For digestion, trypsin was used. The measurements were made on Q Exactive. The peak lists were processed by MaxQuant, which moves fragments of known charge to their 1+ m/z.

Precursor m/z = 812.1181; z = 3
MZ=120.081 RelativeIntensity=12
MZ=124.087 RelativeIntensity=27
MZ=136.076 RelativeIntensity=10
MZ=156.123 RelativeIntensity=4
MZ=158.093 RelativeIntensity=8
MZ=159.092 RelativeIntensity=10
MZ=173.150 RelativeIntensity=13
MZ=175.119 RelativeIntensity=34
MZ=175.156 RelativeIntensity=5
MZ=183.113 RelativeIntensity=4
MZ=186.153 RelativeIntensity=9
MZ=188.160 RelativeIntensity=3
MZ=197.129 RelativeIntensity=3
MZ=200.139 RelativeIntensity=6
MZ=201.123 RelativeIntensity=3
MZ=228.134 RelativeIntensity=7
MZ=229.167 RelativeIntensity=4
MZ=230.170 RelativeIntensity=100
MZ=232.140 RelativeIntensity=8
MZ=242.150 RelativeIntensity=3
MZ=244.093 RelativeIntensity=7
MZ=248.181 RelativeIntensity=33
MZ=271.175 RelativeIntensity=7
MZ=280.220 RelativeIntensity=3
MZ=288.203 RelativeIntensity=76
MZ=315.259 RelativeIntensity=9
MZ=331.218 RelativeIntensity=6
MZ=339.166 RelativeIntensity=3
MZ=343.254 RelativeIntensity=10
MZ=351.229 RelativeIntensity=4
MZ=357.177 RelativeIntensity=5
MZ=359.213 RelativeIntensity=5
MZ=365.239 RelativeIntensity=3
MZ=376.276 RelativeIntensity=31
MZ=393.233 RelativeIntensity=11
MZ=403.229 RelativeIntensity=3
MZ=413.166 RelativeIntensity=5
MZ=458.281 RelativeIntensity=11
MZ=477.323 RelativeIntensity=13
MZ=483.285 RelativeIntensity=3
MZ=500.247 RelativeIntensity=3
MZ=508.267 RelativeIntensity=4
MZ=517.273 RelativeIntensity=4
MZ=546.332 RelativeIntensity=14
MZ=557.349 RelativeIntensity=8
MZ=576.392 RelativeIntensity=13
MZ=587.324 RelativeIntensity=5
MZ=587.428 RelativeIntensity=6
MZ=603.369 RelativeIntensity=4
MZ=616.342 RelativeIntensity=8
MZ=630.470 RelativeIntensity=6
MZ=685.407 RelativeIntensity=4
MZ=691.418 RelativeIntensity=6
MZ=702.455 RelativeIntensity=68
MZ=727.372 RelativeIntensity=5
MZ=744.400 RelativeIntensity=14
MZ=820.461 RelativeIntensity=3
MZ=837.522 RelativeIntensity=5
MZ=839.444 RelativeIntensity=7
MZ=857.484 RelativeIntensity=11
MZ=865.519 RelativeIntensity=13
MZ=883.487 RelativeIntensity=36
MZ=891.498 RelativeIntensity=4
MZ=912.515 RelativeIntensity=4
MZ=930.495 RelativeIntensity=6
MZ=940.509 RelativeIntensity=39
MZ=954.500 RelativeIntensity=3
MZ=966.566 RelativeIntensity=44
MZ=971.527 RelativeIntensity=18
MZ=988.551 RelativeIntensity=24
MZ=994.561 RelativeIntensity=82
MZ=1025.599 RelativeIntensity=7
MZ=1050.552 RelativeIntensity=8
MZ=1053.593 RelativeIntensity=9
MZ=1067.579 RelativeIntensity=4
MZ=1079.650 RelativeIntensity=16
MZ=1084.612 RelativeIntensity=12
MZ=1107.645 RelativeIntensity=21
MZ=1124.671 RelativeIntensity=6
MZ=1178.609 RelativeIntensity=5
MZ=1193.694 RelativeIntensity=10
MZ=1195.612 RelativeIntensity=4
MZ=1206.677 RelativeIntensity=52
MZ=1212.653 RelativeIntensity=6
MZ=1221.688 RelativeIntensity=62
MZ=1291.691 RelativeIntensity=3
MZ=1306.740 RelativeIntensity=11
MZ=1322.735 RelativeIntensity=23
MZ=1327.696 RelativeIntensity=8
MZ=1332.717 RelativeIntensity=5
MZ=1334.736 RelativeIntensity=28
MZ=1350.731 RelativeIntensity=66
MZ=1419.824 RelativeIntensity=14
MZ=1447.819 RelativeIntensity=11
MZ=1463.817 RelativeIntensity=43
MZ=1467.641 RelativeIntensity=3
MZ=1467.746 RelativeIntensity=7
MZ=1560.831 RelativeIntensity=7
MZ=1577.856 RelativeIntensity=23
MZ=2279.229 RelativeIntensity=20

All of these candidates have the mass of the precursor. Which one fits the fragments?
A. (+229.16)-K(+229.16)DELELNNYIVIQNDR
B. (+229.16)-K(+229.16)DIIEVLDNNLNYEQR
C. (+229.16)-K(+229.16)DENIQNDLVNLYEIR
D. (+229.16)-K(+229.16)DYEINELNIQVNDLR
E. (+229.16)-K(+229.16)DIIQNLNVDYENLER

D, which is (+229.16)-K(+229.16)DYEINELNIQVNDLR. The b and y ions that match come to 6 for A, 3 for B, 4 for C, 19 for D and 3 for E.

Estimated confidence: 99%
Fragment matches:
175.119 → y1
288.203 → y2
403.229 → y3
517.273 → y4
616.342 → y5
744.400 → y6
857.484 → y7
971.527 → y8
1084.612 → y9
1327.696 → y11
587.428 → b1
702.455 → b2
865.519 → b3
994.561 → b4
1107.645 → b5
1221.688 → b6
1350.731 → b7
1463.817 → b8
1577.856 → b9
158.093 → y1-NH3
271.175 → y2-NH3
500.247 → y4-NH3
727.372 → y6-NH3
954.500 → y8-NH3
1067.579 → y9-NH3
1332.717 → b7-H2O
1560.831 → b9-NH3
837.522 → a3
966.566 → a4
1079.650 → a5
1193.694 → a6
1322.735 → a7
200.139 → int. IN-CO
228.134 → int. IN
242.150 → int. IQ
244.093 → int. NE
339.166 → int. EIN-H2O
357.177 → int. EIN
136.076 → immonium Y
230.170 → whole tag